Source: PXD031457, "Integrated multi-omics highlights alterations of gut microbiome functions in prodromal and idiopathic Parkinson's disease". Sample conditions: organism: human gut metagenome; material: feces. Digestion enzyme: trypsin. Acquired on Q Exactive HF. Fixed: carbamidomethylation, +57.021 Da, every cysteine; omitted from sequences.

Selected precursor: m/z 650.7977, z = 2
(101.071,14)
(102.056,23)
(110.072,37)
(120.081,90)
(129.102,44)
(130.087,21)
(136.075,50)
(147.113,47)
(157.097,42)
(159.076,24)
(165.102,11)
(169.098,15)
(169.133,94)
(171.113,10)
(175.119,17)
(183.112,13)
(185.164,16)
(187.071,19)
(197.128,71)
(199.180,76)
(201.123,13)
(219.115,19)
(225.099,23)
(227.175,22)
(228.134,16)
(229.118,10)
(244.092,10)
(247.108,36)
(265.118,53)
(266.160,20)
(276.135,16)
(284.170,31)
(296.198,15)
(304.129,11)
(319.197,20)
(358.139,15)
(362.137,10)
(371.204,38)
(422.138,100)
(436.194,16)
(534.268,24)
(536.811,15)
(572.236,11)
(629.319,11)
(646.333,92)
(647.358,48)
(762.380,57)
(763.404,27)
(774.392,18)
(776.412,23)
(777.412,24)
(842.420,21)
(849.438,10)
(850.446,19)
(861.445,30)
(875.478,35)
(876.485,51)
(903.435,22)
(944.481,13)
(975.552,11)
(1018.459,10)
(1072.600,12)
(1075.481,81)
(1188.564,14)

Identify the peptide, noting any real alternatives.
EYM[Oxidation]VDLYSHK
Est. probability: 0.99

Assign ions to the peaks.
422.138 is b3-18, 762.380 is y6, 265.118 is a2, 136.075 is imm. Y, 647.358 is y5, 147.113 is y1, 129.102 is y1-18, 371.204 is y3, 110.072 is imm. H, 284.170 is y2, 861.445 is y7, 534.268 is y4, 102.056 is a1, 130.087 is y1-17, 266.160 is y2-18, 944.481 is y8-64, 362.137 is int M[Oxidation]VD

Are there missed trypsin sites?
No missed cleavages.

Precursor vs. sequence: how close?
Since the calculated m/z is 650.7975, the error works out to +0.2 ppm.

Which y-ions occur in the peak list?
y1, y2, y3, y4, y5, y6 and y7.